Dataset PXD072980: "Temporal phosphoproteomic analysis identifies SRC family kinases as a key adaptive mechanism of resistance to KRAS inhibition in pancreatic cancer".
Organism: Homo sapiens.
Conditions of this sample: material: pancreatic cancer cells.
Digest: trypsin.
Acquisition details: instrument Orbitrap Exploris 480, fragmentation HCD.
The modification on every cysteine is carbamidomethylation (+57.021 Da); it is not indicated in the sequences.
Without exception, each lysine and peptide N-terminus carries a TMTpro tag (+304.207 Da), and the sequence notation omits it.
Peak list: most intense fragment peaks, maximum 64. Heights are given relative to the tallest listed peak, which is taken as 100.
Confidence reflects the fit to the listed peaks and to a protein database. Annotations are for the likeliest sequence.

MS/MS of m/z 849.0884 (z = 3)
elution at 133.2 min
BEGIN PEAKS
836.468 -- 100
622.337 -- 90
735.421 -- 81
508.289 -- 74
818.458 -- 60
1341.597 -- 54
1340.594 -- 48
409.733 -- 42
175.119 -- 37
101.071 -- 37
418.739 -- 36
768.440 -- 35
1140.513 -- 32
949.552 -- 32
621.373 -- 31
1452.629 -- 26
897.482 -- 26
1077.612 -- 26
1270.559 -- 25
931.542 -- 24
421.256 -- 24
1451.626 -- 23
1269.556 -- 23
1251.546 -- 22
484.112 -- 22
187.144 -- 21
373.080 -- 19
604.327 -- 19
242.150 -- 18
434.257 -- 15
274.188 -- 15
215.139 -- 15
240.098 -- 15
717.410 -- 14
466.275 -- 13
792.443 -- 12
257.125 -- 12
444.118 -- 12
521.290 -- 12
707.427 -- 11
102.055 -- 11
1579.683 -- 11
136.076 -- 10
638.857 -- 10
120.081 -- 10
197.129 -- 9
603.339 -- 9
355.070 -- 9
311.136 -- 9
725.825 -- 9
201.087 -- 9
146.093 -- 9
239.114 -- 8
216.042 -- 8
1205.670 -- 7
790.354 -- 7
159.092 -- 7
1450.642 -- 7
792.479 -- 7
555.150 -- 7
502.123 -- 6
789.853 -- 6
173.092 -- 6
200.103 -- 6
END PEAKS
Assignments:
175.119	y1 +R
274.188	y2 +V
421.256	y3 +F
508.289	y4 +S
621.373	y5 +L
768.440	y6 +F
897.482	y7 +E
1140.513	y8 +Y[Phospho]
1269.556	y9 +E
1340.594	y10 +A
434.257	b1 +E
521.290	b2 +S
622.337	b3 +T
735.421	b4 +I
836.468	b5 +T
949.552	b6 +L
1077.612	b7 +Q
1205.670	b8 +Q
1251.546	y9-H2O
1450.642	y11-H2O
1451.626	y11-NH3
725.825	y11-H2O^2
1579.683	y12-NH3
789.853	y12-H2O^2
604.327	b3-H2O
717.410	b4-H2O
818.458	b5-H2O
931.542	b6-H2O
707.427	a4
173.092	int(AE-CO)
187.144	int(TI-CO)
197.129	int(TI-H2O)
200.103	int(QA)
201.087	int(AE)
215.139	int(TI)
242.150	int(LQ)
257.125	int(QQ)
355.070	int(EY[Phospho]-H2O)
373.080	int(EY[Phospho])
444.118	int(AEY[Phospho])
484.112	int(EY[Phospho]E-H2O)
502.123	int(EY[Phospho]E)
101.071	Q immonium
102.055	E immonium
120.081	F immonium
136.076	Y immonium
216.042	Y(ph) immonium
790.354	y12-H2O^2 13C
1270.559	y9 13C
1341.597	y10 13C
1452.629	y11-NH3 13C
Peptide candidates:
1. ESTITLQQAEY[Phospho]EFLSFVR (confidence 99%)
Mods: phosphorylation on Y11
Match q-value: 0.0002
Protein: Oligoribonuclease, mitochondrial (REXO2, Q9Y3B8)
Taxon: Homo sapiens